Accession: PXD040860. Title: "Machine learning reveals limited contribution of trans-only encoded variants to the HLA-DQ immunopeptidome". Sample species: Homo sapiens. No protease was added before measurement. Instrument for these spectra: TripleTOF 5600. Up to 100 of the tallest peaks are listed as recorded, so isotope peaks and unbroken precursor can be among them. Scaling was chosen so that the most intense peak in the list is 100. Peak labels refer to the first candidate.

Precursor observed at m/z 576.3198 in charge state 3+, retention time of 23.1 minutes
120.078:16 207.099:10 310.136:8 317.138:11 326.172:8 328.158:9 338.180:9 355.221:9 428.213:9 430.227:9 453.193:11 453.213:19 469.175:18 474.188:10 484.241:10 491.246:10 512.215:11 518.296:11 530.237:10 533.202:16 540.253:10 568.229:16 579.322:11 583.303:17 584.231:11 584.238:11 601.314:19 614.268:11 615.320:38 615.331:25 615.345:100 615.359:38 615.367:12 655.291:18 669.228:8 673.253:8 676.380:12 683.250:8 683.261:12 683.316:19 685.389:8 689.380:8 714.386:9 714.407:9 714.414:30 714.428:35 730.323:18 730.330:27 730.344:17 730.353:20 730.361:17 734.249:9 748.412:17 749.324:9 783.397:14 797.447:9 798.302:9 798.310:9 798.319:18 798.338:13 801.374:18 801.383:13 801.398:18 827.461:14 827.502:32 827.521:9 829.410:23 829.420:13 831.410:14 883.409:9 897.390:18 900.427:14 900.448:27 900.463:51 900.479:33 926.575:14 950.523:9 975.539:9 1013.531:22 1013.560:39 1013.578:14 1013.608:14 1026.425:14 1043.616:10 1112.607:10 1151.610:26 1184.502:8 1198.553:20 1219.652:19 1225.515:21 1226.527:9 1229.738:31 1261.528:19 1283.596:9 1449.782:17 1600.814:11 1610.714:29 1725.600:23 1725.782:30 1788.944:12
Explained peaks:
615.345  y(5)
900.463  b(8)
827.502  y(7)
714.414  y(6)
1013.531  b(9)
801.398  b(7)
1449.782  b(13)-NH3
926.575  y(8)
783.397  b(7)-H2O
676.380  y(12)-H2O 2+
518.296  y(4)
1112.607  b(10)
883.409  b(8)-NH3
685.389  y(12) 2+
Ranked matches:
#1 KDNIQAMVIVPTREL, 0.90
Mods: none
Formula: C75H131N21O23S
Monoisotopic mass: 1725.9447 Da
Mass error: -4.1 ppm
Explained intensity: 21%
Source protein: Probable ATP-dependent RNA helicase DDX6 (DDX6, P26196)
Protein's organism: Homo sapiens